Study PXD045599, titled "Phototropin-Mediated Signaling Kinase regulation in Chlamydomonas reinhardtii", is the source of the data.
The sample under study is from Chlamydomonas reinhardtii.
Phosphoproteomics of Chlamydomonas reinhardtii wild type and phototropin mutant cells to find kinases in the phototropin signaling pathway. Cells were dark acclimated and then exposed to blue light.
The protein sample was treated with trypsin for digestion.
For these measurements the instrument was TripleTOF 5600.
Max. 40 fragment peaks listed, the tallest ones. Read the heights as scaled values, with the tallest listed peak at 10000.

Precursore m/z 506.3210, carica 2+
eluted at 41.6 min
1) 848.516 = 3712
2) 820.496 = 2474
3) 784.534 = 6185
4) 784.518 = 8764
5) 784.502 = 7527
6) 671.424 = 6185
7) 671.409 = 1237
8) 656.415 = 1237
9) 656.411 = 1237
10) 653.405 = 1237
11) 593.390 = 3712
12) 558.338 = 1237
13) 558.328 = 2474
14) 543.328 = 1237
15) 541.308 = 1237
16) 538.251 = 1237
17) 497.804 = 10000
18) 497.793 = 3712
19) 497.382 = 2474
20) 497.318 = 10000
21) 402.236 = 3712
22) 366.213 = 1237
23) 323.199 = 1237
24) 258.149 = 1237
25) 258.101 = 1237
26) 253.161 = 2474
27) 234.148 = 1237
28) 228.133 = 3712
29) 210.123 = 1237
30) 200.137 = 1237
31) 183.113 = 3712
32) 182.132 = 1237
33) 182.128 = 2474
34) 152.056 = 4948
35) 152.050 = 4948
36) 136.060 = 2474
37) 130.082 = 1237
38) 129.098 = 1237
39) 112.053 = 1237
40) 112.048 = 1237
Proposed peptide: QVLLRPASK
Conf.: 99%
Modified residues: none
Monoisotopic mass: 1010.6237 Da
Precursor mass error: +3.7 ppm
Protein match: Uncharacterized protein (CHLRE_05g234637v5, A8JE07)
Protein positions: 24-32
Taxon: Chlamydomonas reinhardtii
Measured neutral mass: 1010.627 Da
Ions assigned: a2 = 200.14 | b2-H2O = 210.12 | b2 = 228.13 | y2 = 234.15 | y4 = 402.24 | prec-H2O^2 = 497.32 | prec-NH3^2 = 497.80 | y5-NH3 = 541.31 | y5 = 558.34 | y6-H2O = 653.41 | y6 = 671.42 | y7 = 784.50 | b8-NH3 = 848.52